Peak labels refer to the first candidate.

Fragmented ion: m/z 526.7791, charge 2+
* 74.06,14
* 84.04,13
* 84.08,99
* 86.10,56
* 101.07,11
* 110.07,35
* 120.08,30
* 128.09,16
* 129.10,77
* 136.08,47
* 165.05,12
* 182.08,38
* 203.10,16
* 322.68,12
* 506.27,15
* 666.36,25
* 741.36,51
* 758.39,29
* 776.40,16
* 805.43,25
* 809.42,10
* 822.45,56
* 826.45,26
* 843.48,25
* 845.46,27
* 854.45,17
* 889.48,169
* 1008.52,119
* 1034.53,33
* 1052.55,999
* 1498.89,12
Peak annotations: a1 at 74.06, immonium E-H2O at 84.04, immonium L/I at 86.10, immonium Y at 136.08, y1 at 182.08, a2 at 203.10, b5 2+ at 322.68, y5 at 666.36, b6-NH3 at 741.36, b6 at 758.39, y6-NH3 at 805.43, y6 at 822.45, b7-NH3 at 854.45, precursor at 1052.55
Top candidate: TERTRNLY
How sure: 99%
Intensity explained: 66% | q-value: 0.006 | Protein: Crooked neck-like protein 1 (CRNKL1, Q9BZJ0) | Measured neutral mass: 1051.544 Da | Order taken from the database: T1-E2, T4-R5

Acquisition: Sample: Homo sapiens. Sample conditions: extract: MHC class I immunoprecipitated peptides. No digest: the peptides were measured without adding a protease. The measurements were made on orbitrap.